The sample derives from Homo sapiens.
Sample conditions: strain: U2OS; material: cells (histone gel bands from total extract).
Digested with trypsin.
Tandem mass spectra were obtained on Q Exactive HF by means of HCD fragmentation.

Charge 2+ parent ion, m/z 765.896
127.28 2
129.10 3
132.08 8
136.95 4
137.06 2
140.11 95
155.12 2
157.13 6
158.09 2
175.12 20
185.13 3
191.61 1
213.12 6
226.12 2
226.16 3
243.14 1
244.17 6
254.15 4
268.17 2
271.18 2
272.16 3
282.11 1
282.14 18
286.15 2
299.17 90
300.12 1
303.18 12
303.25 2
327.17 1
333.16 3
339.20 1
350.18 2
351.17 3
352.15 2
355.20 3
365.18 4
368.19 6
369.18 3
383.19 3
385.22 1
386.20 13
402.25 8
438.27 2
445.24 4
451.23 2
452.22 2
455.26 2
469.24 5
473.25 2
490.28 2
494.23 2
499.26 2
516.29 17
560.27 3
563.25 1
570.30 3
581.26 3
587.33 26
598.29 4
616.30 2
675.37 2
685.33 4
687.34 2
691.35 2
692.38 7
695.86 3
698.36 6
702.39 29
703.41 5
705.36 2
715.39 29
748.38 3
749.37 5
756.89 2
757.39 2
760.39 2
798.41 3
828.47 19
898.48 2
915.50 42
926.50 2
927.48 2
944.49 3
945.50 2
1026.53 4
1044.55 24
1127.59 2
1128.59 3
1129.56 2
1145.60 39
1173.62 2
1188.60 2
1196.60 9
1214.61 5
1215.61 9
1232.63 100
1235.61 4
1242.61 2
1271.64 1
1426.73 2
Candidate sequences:
1. NK(+56.03)STESLQANVQR - probable, 90%
Modifications: propionylation on K2 | Matched intensity: 65% | Bonds covered: 11 of 12 | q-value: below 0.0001 | From protein: Large ribosomal subunit protein eL13 (RPL13, P26373) | Taxon: Homo sapiens | Residues whose order the peaks leave open: N1-K2
Marked peaks: 158.09 = y_1-NH3 | 175.12 = y_1 | 244.17 = int(K(+56.03)S-CO) | 254.15 = int(K(+56.03)S-H2O) | 271.18 = a_2 | 272.16 = int(K(+56.03)S) | 282.14 = b_2-NH3 | 286.15 = y_2-NH3 | 299.17 = b_2 | 303.18 = y_2 | 368.19 = b_3-H2O | 369.18 = b_3-NH3 | 385.22 = y_3-NH3 | 386.20 = b_3 | 402.25 = y_3 | 469.24 = b_4-H2O | 499.26 = y_4-NH3 | 516.29 = y_4 | 570.30 = y_5-NH3 | 587.33 = y_5 | 598.29 = b_5-H2O | 616.30 = b_5 | 698.36 = y_6-NH3 | 715.39 = y_6 | 756.89 = precursor-H2O²⁺ | 757.39 = precursor-NH3²⁺ | 828.47 = y_7 | 898.48 = y_8-NH3 | 915.50 = y_8 | 1026.53 = y_9-H2O | 1044.55 = y_9 | 1127.59 = y_10-H2O | 1128.59 = y_10-H2O+i | 1145.60 = y_10 | 1214.61 = y_11-H2O | 1215.61 = y_11-NH3 | 1232.63 = y_11